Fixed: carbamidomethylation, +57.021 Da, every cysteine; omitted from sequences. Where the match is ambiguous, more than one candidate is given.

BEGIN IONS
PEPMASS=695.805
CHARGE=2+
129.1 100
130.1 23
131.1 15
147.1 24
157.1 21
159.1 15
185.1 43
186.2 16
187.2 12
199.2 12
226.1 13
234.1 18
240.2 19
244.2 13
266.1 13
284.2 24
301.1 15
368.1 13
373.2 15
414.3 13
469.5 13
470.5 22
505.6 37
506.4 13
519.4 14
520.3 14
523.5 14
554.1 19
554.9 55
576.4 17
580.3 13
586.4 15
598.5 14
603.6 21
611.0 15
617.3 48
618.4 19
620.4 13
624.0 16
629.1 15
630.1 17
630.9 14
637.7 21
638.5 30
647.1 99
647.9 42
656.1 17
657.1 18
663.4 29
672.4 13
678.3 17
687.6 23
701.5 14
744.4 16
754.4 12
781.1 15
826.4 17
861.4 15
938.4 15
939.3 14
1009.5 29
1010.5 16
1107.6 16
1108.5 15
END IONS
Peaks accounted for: [(520.3, "y4"), (617.3, "y5 +P"), (754.4, "y6 +H"), (1107.6, "y9 +ADS[+79.9663]"), (185.1, "b2 +AL"), (284.2, "b3 +V"), (373.2, "y3-H2O"), (938.4, "y8-H3PO4"), (1009.5, "y9-H3PO4"), (505.6, "y9-H3PO4++"), (266.1, "b3-H2O"), (157.1, "a2 or y1-H2O"), (647.1, "precursor-H3PO4++"), (618.4, "y5 isotope"), (1010.5, "y9-H3PO4 isotope")]
Proposed peptide: ALVADS[+79.9663]HPESER
Probability: 99%
Share of listed intensity explained: 31%
Protein: Spectrin beta chain, non-erythrocytic 1 (SPTBN1, Q01082)
Location: 1657-1668
Protein's organism: Homo sapiens
Order not fixed by the main ion series: A1-L2, A4-S6, E9-R12

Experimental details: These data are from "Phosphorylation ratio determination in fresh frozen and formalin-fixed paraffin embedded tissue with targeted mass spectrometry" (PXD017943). Sample source (organism): Homo sapiens. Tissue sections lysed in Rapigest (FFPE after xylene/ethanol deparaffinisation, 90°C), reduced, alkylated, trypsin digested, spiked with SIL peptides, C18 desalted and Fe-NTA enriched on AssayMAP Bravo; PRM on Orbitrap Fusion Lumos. These spectra were measured on Orbitrap Fusion Lumos. Expect fragment mass errors of up to 0.5 m/z.